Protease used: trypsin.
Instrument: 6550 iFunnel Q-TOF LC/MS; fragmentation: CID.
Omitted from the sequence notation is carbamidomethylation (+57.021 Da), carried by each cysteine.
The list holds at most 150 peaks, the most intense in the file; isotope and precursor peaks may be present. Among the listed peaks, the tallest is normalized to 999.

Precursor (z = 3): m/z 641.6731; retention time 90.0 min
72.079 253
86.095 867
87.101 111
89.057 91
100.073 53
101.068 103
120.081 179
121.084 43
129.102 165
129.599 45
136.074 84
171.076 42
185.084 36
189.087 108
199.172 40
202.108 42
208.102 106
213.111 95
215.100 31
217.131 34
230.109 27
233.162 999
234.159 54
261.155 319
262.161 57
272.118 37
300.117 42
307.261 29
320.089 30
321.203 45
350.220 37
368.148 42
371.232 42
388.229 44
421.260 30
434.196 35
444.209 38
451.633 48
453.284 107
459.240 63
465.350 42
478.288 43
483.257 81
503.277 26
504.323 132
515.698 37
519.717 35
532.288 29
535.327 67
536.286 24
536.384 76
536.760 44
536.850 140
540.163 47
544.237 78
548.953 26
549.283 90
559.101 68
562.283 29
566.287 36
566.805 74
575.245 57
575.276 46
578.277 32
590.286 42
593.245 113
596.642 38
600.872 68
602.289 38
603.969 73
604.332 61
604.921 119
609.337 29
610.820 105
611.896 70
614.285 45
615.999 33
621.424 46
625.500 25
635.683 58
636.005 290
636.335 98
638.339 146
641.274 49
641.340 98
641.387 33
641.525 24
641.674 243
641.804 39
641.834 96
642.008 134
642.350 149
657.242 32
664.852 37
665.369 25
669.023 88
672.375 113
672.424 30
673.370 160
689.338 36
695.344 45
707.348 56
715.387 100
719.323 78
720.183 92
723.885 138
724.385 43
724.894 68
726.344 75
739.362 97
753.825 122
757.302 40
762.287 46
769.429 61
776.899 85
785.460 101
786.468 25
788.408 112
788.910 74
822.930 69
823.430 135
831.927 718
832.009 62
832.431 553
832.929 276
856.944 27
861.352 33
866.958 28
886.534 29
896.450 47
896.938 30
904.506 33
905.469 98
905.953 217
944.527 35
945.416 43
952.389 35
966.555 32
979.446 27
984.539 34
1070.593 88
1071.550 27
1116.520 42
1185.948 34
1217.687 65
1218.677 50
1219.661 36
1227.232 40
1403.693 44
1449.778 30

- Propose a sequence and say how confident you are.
  IFSETQFDAVIHFAGLK, 0.99

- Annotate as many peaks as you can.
  y5 535.327
y6 672.375
y7 785.460
y9 2+ 478.288
y10 1070.593
y11 1217.687
y11 2+ 609.337
y12 2+ 673.370
y13 2+ 723.885
y14 2+ 788.408
y15 2+ 831.927
y16 2+ 905.469
b2 261.155
b5 578.277
y1-H2O 129.102
y4-NH3 371.232
y12-NH3 2+ 664.852
y13-NH3 2+ 715.387
y15-H2O 2+ 822.930
y15-NH3 2+ 823.430
y16-H2O 2+ 896.450
y16-NH3 2+ 896.938
a2 233.162
precursor-NH3 3+ 636.005
int VIH 350.220
imm V 72.079
imm L/I 86.095
imm F 120.081
imm F isotope 121.084
b2 isotope 262.161
precursor-NH3 3+ isotope 636.335
y13 2+ isotope 724.385
y7 isotope 786.468
y14 2+ isotope 788.910
y15 2+ isotope 832.431
y15 2+ 2nd isotope 832.929